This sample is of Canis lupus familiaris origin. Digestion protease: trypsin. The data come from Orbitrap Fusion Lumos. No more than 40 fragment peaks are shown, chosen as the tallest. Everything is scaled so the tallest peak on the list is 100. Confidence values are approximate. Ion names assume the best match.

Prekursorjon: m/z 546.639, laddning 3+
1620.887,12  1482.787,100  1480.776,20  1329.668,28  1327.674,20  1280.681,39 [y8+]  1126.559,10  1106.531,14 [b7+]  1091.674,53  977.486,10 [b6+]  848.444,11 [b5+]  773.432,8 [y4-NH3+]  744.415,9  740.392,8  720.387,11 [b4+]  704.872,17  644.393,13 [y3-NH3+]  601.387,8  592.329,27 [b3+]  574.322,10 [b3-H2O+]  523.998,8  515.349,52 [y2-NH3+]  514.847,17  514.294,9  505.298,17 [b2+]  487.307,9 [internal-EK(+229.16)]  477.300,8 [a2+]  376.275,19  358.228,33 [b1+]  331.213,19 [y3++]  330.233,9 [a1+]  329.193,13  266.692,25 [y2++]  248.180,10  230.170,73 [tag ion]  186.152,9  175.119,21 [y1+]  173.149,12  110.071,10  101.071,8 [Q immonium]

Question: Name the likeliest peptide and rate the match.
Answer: (+229.16)-QFSQQEEK(+229.16)R
Assignment confidence: 99%

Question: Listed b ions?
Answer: b1, b2, b3, b4, b5, b6 and b7.